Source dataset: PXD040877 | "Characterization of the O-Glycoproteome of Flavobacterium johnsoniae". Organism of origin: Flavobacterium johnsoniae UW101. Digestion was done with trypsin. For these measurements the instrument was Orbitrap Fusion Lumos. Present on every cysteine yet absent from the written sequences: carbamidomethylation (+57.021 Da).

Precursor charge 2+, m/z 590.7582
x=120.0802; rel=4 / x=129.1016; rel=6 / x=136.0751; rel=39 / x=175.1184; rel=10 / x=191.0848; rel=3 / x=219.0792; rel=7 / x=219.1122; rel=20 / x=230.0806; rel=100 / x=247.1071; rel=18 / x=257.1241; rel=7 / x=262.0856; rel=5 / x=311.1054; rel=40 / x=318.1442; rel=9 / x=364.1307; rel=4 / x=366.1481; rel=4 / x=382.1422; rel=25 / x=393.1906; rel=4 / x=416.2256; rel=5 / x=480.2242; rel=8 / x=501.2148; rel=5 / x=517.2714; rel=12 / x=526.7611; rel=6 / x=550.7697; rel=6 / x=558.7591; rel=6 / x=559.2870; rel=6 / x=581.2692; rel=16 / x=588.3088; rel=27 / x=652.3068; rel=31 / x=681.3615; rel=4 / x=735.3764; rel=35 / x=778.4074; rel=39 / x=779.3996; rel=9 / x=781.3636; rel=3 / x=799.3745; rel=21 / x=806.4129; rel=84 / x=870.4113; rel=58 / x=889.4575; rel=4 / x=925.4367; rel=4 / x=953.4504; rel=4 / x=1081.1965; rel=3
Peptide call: YM[Oxidation]AFATSAM[Oxidation]R
Posterior probability: 0.99
Also possible: n/a
Mods: oxidation on M2 and oxidation on M9 | Intensity explained: 67% | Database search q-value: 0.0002 | Protein: Ppx/GppA phosphatase (Fjoh_4534, A5FB83) | Residues: 83-92 | Protein's organism: Flavobacterium johnsoniae
What each peak is: 120.08 imm. F, 136.08 imm. Y, 175.12 y1, 247.11 b2-CH4SO, 311.11 b2, 318.14 y6-NH3++, 364.13 b3-H2O, 366.15 internal M[Oxidation]AF, 382.14 b3, 393.19 y3, 416.23 y4-CH4SO, 480.22 y4, 517.27 y5-CH4SO, 558.76 parent-CH4SO++, 581.27 y5, 588.31 y6-CH4SO, 652.31 y6, 735.38 y7-CH4SO, 781.36 y7-H2O, 799.37 y7, 806.41 y8-CH4SO, 870.41 y8, 953.45 y9-CH4SO
Further peaks fit a co-eluting peptide: AANM[Oxidation]PYITER/2 at m/z 591.28, with 257.12 b3, 501.21 b5, 778.41 y6, 925.44 y7